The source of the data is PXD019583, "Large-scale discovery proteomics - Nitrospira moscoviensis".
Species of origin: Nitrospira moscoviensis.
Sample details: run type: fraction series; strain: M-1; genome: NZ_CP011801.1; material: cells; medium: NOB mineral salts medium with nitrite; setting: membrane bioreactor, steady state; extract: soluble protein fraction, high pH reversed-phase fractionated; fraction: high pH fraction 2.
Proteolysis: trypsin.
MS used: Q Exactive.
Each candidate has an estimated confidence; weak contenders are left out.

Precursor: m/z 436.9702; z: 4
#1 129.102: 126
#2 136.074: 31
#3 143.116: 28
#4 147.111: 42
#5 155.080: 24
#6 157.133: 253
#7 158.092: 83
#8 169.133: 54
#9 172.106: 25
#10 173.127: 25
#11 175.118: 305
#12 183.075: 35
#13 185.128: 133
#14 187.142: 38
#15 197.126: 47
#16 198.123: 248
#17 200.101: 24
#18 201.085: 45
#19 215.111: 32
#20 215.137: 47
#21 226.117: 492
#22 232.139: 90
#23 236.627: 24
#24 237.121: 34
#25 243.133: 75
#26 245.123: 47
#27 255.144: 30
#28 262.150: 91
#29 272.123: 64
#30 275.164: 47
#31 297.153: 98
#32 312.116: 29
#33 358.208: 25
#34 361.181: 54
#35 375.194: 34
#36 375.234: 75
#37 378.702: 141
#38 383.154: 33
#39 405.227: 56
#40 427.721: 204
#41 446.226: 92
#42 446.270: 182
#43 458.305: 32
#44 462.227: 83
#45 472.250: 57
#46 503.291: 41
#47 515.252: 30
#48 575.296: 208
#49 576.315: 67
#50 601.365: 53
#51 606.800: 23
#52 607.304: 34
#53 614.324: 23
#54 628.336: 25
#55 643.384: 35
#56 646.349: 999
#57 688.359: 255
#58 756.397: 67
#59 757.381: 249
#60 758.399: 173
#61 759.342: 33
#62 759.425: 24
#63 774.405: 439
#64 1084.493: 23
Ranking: {"KPVEPDRFQDATEGR": "90%"}
Mass error: -1.3 ppm | Backbone bonds with an ion: 5 of 14 | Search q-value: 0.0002
Annotation: {"y1": 175.118, "y2": 232.139, "y3": 361.181, "y4": 462.227, "b10++": 606.800, "y1-NH3": 158.092, "y2-NH3": 215.111, "y5-H2O": 515.252, "b10++ isotope": 607.304}